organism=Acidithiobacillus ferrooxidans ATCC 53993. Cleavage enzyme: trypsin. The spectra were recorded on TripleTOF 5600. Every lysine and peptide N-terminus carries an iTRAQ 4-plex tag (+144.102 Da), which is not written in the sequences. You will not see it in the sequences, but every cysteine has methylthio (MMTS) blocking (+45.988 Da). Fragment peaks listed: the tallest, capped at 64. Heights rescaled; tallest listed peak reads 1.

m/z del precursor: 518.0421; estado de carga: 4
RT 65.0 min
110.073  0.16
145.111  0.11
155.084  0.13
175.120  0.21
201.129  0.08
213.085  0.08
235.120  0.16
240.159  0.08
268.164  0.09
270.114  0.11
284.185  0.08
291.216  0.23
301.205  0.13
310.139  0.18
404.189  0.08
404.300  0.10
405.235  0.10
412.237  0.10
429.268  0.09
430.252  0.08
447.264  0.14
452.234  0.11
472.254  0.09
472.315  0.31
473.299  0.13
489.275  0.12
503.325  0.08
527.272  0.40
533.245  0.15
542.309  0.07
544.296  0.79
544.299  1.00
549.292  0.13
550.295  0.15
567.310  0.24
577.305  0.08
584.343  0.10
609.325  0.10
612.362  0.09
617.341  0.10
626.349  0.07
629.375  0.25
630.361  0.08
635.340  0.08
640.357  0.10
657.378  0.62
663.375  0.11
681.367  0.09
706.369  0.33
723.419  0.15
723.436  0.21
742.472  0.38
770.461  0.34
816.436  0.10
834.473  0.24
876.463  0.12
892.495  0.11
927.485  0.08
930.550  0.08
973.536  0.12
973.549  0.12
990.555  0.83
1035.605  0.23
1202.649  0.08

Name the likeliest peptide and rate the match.
RQDLLPPDPGLPHTGRR
Certainty: 99%
Other contenders: none close

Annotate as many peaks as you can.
{"110.073": "immonium H", "145.111": "tag ion", "175.120": "y1", "235.120": "internal PH", "268.164": "internal PGL", "301.205": "b1", "310.139": "internal PPD", "412.237": "b2-NH3", "429.268": "b2", "447.264": "y8++", "452.234": "internal HTGR", "472.254": "y4-NH3", "527.272": "b3-NH3", "544.296": "b3", "549.292": "internal PHTGR", "609.325": "y5-NH3", "617.341": "b10++", "626.349": "y5", "640.357": "b4-NH3", "657.378": "b4", "706.369": "y6-NH3", "742.472": "a5", "770.461": "b5", "876.463": "y8-NH3", "973.536": "y9-NH3", "990.555": "y9", "1202.649": "y11"}

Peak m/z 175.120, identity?
The peak at m/z 175.120 belongs to y1, i.e. the last residue (R), charge 1+.

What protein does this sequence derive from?
Sulfite reductase [NADPH] hemoprotein beta-component (cysI, B5EQW2), residues 547 to 563.

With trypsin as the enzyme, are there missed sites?
2, located after R1 and R16.

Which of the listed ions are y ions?
y1, y5, y8, y9 and y11.